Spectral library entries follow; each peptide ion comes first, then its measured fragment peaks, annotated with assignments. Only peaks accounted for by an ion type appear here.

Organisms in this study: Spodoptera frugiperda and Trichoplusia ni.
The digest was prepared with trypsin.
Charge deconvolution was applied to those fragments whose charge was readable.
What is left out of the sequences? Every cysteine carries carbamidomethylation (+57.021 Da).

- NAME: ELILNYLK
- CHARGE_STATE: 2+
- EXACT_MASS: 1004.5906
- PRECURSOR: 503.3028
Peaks
129.10 : 0.03 y1-H2O
130.09 : 0.04 y1-NH3
147.11 : 0.10 y1
199.18 : 0.09 LI-CO internal
215.14 : 0.49 a2
225.12 : 0.08 b2-H2O
227.18 : 0.05 LI internal
228.13 : 0.12 LN internal
243.13 : 0.16 b2
250.12 : 0.05 NY-CO internal
260.20 : 0.15 y2
278.11 : 0.08 NY internal
338.21 : 0.09 b3-H2O
341.22 : 0.08 ILN internal
356.22 : 0.02 b3
382.24 : 0.02 y6++
391.20 : 0.25 LNY internal
423.26 : 0.19 y3
520.28 : 0.08 y4-NH3
537.30 : 0.52 y4
633.36 : 0.04 y5-NH3
650.39 : 1.00 y5
728.40 : 0.05 b6-H2O
763.47 : 0.68 y6
Assignment confidence: very high